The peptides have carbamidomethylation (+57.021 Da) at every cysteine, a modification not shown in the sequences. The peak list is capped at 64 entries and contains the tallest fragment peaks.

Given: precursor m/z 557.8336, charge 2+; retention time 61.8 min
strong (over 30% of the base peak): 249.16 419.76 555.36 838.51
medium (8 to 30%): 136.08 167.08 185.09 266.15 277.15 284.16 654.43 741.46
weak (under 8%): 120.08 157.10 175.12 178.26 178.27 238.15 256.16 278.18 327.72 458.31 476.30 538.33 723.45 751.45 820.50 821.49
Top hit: YLPSVPGLLR (99%)
Explained intensity: 97%
Cleavages seen: 7 of 9
From protein: Amine oxidase (MAOB, A0A096P0S6)
Protein positions: 477-486
Neutral mass: 1113.653 Da
Fragment annotation: 175.12: y1 | 458.31: y4 | 555.36: y5 | 278.18: y5 2+ | 654.43: y6 | 327.72: y6 2+ | 741.46: y7 | 838.51: y8 | 419.76: y8 2+ | 476.30: y9 2+ | 277.15: b2 | 538.33: y5-NH3 | 723.45: y7-H2O | 820.50: y8-H2O | 821.49: y8-NH3 | 249.16: a2 | 157.10: internal PS-CO | 167.08: internal PS-H2O | 185.09: internal PS | 266.15: internal PSV-H2O | 284.16: internal PSV | 136.08: immonium Y

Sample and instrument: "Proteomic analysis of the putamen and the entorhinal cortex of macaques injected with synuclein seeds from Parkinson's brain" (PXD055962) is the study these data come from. The sample: organism: Papio (baboon). Protein cleavage by trypsin. Setup: Orbitrap Fusion Lumos, HCD.